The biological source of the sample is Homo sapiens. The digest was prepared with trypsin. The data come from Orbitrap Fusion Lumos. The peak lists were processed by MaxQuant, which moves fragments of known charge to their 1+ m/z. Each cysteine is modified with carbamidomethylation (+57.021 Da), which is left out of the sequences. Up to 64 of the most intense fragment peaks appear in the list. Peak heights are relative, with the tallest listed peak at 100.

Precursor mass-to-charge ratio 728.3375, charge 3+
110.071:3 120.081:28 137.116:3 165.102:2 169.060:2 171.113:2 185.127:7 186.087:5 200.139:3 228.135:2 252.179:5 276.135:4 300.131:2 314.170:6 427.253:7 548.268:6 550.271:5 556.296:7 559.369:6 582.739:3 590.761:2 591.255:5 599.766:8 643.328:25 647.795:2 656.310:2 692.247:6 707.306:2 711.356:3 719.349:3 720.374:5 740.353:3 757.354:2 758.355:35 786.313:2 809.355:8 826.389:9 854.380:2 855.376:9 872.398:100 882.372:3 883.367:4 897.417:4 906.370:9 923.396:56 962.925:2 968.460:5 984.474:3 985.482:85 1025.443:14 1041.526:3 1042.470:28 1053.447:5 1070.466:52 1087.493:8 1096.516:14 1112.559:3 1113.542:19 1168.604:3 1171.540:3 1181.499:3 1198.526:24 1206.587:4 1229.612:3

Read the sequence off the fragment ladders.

Precursor at m/z 728.3375 and 3+, hence neutral mass 2181.991 Da.

We read the y series from the C-terminus, starting from water plus a proton (19.018):
y1 185.127: +166.109 = R(+10.01)
y2 314.170: +129.043 = E
y3 427.253: +113.083 = L/I
y4 556.296: +129.043 = E
y5 643.328: +87.032 = S
y6 758.355: +115.027 = D
y7 872.398: +114.043 = N
y8 985.482: +113.084 = L/I
y9 1113.542: +128.060 = Q
Taking the last y ion from MH+ leaves 1069.46 = a gap (residues unknown)

b ladder (N-terminus first), start = proton (1.007):
b2 186.087: +185.080 = a gap, perhaps A + N, or G + Q
b3 300.131: +114.044 = N
b5 550.271: +250.140 = a gap, perhaps H + L/I
b? 809.355: +259.084 = a gap, perhaps C(+57.02) + V, or M + Q
b? 923.396: +114.041 = N
b? 1070.466: +147.070 = F
b? 1198.526: +128.060 = Q

That gives <gap 185.080>N<gap 250.140><gap 259.084>NFQLNDSELER[Label:13C(6)15N(4)]; these steps do not settle the rest. Leu and Ile weigh the same, so both are written L.

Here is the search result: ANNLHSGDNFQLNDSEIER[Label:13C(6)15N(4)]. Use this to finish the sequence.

AN accounts for the 185.080 gap (calc. 185.080).
LH accounts for the 250.140 gap (calc. 250.143).
SGD accounts for the 259.084 gap (calc. 259.080).
Calculated mass 2181.991 Da; observed 2181.991 Da.

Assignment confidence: 0.99
Ion assignments: 110.071 = immonium H | 120.081 = immonium F | 169.060 = b2-NH3+ | 185.127 = y1+ | 186.087 = b2+ | 200.139 = internal NL-CO | 228.135 = internal NL | 276.135 = internal FQ | 300.131 = b3+ | 314.170 = y2+ | 427.253 = y3+ | 548.268 = y9-H2O++ | 550.271 = b5+ | 556.296 = y4+ | 590.761 = b11-H2O++ | 591.255 = b11-NH3++ | 599.766 = b11++ | 643.328 = y5+ | 647.795 = b12-NH3++ | 656.310 = b12++ | 758.355 = y6+ | 809.355 = b8+ | 854.380 = y7-H2O+ | 855.376 = y7-NH3+ | 872.398 = y7+ | 906.370 = b9-NH3+ | 923.396 = b9+ | 968.460 = y8-NH3+ | 985.482 = y8+ | 1042.470 = a10+ | 1053.447 = b10-NH3+ | 1070.466 = b10+ | 1096.516 = y9-NH3+ | 1113.542 = y9+ | 1181.499 = b11-NH3+ | 1198.526 = b11+